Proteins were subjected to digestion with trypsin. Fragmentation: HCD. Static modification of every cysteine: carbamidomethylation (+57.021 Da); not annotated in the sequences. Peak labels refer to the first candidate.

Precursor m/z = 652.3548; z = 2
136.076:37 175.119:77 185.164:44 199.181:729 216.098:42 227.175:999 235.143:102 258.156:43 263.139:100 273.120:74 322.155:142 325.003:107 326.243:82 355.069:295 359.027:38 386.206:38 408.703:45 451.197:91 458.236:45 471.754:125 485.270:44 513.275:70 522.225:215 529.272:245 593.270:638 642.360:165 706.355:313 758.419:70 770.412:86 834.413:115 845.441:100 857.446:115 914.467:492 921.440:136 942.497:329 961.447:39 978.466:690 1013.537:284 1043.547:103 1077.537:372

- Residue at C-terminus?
  R (arginine).

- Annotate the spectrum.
  175.119 -> y(1) +R; 322.155 -> y(2) +M(ox); 451.197 -> y(3) +E; 593.270 -> y(5) +AA; 706.355 -> y(6) +I; 834.413 -> y(7) +Q; 921.440 -> y(8) +S; 978.466 -> y(9) +G; 1077.537 -> y(10) +V; 227.175 -> b(2) +LL; 326.243 -> b(3) +V; 258.156 -> y(2)-CH4SO; 458.236 -> y(4)-CH4SO; 529.272 -> y(5)-CH4SO; 642.360 -> y(6)-CH4SO; 770.412 -> y(7)-CH4SO; 408.703 -> y(7)-H2O²⁺; 857.446 -> y(8)-CH4SO; 914.467 -> y(9)-CH4SO; 961.447 -> y(9)-NH3; 1013.537 -> y(10)-CH4SO; 199.181 -> a(2); 216.098 -> internal-SQ; 273.120 -> internal-GSQ; 386.206 -> internal-GSQI

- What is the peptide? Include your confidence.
  #1 LLVGSQIAAEM(ox)R (very strong)